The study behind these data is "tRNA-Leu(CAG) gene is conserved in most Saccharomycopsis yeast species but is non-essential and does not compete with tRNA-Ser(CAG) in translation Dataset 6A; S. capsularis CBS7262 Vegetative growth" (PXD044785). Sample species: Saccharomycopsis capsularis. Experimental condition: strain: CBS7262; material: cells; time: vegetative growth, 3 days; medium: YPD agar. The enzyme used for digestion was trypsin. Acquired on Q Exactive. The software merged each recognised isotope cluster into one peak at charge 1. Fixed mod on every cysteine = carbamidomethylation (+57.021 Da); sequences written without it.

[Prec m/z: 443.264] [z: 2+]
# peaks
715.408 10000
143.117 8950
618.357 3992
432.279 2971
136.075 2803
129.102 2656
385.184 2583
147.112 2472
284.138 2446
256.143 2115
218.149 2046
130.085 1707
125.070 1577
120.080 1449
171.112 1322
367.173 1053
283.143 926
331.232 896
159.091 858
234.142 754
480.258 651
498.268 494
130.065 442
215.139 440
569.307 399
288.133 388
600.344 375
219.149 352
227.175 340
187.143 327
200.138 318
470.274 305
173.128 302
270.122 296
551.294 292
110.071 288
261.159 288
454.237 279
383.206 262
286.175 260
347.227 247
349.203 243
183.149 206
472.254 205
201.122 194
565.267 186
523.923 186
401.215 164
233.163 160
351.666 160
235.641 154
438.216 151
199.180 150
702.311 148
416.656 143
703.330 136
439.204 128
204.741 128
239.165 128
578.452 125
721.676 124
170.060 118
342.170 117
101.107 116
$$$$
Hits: {"GLPWTIAK": "99%"}
Modified residues: none | Chemical formula: C43H68N10O10 | Backbone bonds with an ion: 6 of 7 | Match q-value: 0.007 | Protein match: Fmp41 protein (DASC09_052270, A0AAV5QSP1) | Measured neutral mass: 884.513 Da | Order not shown by the fragments: G1-L2
Ions assigned: 101.107 immonium K; 129.102 y1-H2O; 130.085 y1-NH3; 143.117 a2; 147.112 y1; 159.091 immonium W; 171.112 b2; 187.143 TI-CO internal; 200.138 y2-H2O; 201.122 y2-NH3; 215.139 TI internal; 218.149 y2; 219.149 y2 isotope; 256.143 PW-CO internal; 270.122 WT-H2O internal; 284.138 PW internal; 286.175 TIA internal; 288.133 WT internal; 331.232 y3; 349.203 y6-H2O^2; 367.173 PWT-H2O internal; 383.206 WTI-H2O internal; 385.184 PWT internal; 401.215 WTI internal; 432.279 y4; 454.237 b4; 472.254 WTIA internal; 498.268 LPWT internal; 569.307 PWTIA internal; 600.344 y5-H2O; 618.357 y5; 715.408 y6